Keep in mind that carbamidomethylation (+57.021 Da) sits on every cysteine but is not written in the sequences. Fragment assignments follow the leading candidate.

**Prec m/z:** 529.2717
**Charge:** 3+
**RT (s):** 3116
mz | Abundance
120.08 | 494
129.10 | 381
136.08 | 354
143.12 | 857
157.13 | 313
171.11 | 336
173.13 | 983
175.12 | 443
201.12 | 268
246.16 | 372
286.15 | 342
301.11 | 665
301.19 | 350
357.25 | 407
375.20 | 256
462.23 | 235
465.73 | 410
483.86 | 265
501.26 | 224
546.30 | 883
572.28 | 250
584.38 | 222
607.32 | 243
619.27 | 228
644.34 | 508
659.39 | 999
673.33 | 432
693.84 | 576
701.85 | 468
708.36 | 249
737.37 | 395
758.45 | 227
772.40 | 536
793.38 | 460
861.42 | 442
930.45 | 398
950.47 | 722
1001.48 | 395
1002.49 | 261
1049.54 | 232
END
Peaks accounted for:
  175.12 y1
  246.16 y2
  607.32 y5
  793.38 y7
  930.45 y8
  465.73 y8^2
  1001.48 y9
  171.11 b2
  143.12 a2
  136.08 Imm-Y
Matches:
1. AVETAIAHADTYPAR (99%)
Mods: none | Elemental formula: C69H108N20O23 | Precursor error: +2.3 ppm | Matched intensity: 25% | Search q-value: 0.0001 | Source protein: Putative amidase AmiD (amiD, P9WQ93) | Residues: 324-338 | Species: Mycobacterium tuberculosis | Neutral mass: 1584.793 Da | Stretches of unproven order: A1-V2, E3-I6, A9-D10, T11-P13
Likely interfering peptide: ANDVIAAATGR [z=2] - b3 301.11, y6 546.30, y7 659.39, y8 758.45

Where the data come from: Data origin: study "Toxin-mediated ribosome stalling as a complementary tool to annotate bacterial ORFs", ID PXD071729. Sample source (organism): Mycobacterium tuberculosis H37Rv. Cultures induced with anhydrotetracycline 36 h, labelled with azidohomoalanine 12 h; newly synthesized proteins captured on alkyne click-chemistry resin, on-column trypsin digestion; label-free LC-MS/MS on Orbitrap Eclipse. Digestion protease: trypsin. Which instrument? Orbitrap Eclipse.